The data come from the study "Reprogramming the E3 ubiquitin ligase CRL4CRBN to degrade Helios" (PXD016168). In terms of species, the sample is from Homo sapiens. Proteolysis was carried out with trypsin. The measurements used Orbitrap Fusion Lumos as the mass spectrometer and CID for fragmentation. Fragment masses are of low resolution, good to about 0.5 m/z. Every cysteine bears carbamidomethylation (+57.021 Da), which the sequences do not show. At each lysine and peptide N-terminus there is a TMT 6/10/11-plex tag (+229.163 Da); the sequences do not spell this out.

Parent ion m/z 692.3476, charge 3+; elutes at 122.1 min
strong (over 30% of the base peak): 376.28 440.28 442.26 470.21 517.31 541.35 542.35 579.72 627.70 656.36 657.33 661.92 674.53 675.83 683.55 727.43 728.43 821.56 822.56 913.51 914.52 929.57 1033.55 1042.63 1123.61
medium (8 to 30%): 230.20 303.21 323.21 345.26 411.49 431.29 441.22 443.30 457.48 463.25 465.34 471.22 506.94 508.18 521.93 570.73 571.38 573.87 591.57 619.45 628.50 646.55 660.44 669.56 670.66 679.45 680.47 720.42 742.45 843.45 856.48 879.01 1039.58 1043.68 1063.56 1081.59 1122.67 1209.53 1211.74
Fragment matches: 1042.63 b7+; 517.31 y11++; 1033.55 y11+; 929.57 b6+; 440.28 b2+; 463.25 y5+; 720.42 y8+; 669.56 b10-H2O++ or b4-H2O+; 879.01 b15++; 573.87 y12++; 742.45 b12++; 441.22 b2+ isotope; 1043.68 b7+ isotope
Call: PLSCLELPSEGAEGSGSR
Probability: 0.90
Alternative assignments: -
PTMs: only the fixed ones
Elemental formula: C83[13C]4H144N23[15N]O32S
Monoisotopic mass: 2074.0204 Da
Explained intensity: 21%
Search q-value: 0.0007
Species: Homo sapiens
Order taken from the database: P1-L2, S3-E6, P8-E10, G11-A12, G14-S15, G16-R18